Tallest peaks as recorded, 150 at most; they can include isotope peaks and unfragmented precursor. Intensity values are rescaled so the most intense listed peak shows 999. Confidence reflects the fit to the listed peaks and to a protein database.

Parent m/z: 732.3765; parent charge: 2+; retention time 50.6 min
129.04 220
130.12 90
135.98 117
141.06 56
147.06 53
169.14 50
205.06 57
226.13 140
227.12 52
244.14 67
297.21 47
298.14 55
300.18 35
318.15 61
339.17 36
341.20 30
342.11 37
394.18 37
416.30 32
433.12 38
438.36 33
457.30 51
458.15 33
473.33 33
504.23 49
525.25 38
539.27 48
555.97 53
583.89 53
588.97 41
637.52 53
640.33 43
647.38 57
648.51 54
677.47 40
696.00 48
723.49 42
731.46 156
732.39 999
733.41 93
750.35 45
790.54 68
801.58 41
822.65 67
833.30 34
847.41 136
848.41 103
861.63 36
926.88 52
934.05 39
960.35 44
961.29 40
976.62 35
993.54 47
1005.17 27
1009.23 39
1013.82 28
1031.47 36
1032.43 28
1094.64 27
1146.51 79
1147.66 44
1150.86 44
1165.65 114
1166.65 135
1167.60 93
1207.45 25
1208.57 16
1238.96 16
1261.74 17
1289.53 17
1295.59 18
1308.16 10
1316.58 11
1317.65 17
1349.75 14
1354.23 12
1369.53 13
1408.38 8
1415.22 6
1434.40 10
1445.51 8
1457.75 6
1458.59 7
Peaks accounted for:
| m/z | ion |
|---|---|
| 147.06 | y1 |
| 750.35 | y7 |
| 847.41 | y8 |
| 1031.47 | y10 |
| 1146.51 | y11 |
| 1316.58 | y13 |
| 205.06 | b2 |
| 318.15 | b3 |
| 433.12 | b4 |
| 504.23 | b5 |
| 1317.65 | b13 |
| 129.04 | y1-H2O |
| 244.14 | y2-NH3 |
| 300.18 | b3-H2O |
| 1289.53 | a13 |
| 723.49 | precursor-H2O++ |
| 1032.43 | y10 13C |
| 1147.66 | y11 13C |
Assignment: M[Oxidation]GLDALPISSTTNK (99%)
Mods: oxidation on M1 | Monoisotopic mass: 1462.7337 Da | Bond coverage: 8 of 13 | Residues the ladder does not order: I8-N13

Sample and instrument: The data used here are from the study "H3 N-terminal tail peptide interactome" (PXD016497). Sample source (organism): Xenopus laevis. Sample conditions: material: egg extract; extract: biotinylated H3.3 N-terminal tail peptide pull-down, streptavidin beads. The peptides result from digestion with trypsin. Which instrument and fragmentation? Orbitrap Fusion and HCD. Fragment m/z values are accurate only to about 0.5.